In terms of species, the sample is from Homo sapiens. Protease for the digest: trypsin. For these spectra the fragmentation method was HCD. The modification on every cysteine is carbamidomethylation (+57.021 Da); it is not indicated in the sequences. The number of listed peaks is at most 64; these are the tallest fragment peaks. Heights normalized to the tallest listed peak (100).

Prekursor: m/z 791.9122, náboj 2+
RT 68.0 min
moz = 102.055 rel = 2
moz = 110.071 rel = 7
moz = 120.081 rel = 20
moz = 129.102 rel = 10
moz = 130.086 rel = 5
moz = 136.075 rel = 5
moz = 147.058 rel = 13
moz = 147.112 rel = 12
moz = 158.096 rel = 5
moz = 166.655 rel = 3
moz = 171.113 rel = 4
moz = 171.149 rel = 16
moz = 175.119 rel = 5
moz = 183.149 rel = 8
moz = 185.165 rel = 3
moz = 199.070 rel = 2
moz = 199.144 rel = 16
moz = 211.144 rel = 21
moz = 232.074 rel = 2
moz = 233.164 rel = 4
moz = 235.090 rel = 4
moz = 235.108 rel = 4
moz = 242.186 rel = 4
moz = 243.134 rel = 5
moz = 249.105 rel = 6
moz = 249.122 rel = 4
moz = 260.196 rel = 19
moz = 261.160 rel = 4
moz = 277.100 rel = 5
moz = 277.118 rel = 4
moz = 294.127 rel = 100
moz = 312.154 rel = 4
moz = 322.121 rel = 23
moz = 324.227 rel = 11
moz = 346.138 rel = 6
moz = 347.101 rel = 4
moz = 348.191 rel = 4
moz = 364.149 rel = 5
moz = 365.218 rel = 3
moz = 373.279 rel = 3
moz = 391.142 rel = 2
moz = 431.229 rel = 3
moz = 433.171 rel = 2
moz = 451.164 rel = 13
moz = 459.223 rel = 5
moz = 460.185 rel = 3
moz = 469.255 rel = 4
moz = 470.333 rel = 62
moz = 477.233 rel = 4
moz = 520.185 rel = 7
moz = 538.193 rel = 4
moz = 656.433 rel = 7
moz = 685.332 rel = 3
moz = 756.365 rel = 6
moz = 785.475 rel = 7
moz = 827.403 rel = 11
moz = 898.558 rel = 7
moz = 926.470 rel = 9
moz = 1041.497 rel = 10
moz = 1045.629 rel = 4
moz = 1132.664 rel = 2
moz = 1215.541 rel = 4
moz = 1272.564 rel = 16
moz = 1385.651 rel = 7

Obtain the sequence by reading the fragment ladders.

The precursor, m/z 791.9122 with charge state 2+, has neutral mass 1581.810 Da.

y ions in order from the C-terminus, measured from water plus a proton (19.018):
y1 147.112: +128.094 = K
y2 260.196: +113.084 = L/I
y3 373.279: +113.083 = L/I
y4 470.333: +97.054 = P
y6 656.433: +186.100 = tentatively S + V, order unknown
y7 785.475: +129.042 = E
y8 898.558: +113.083 = L/I
y9 1045.629: +147.071 = F
y10 1132.664: +87.035 = S
Difference between MH+ and the last y ion: 450.15 = an unresolved gap

Start at 1.007 (a proton) and follow the b series from the N-terminus:
b(n) 322.121: +321.114 = an unresolved gap
b(n) 451.164: +129.043 = E
b(n) 538.193: +87.029 = S

From these steps alone: [gap 321.114]ESFLE[gap 186.100]PLLK. L is written for L/I.

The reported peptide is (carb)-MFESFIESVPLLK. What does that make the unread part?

(carb)-MF weighs 321.115, for the gap of 321.114.
SV weighs 186.100, for the gap of 186.100.
Total: 1581.811 Da calculated, 1581.810 Da from the precursor.

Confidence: 99%
Annotated peaks: 102.055 imm. E, 120.081 imm. F, 129.102 y1-H2O, 130.086 y1-NH3, 147.058 a1, 147.112 y1, 183.149 internal-PL-CO, 211.144 internal-PL, 233.164 internal-FI-CO, 235.108 internal-SF, 242.186 y2-H2O, 243.134 internal-IE, 249.122 internal-FE-CO, 260.196 y2, 261.160 internal-FI, 277.118 internal-FE, 294.127 a2, 322.121 b2, 324.227 internal-PLL, 346.138 internal-FES-H2O, 348.191 internal-SFI, 364.149 internal-FES, 373.279 y3, 451.164 b3, 470.333 y4, 477.233 internal-ESFI, 520.185 b4-H2O, 538.193 b4, 656.433 y6, 785.475 y7, 898.558 y8, 1045.629 y9, 1132.664 y10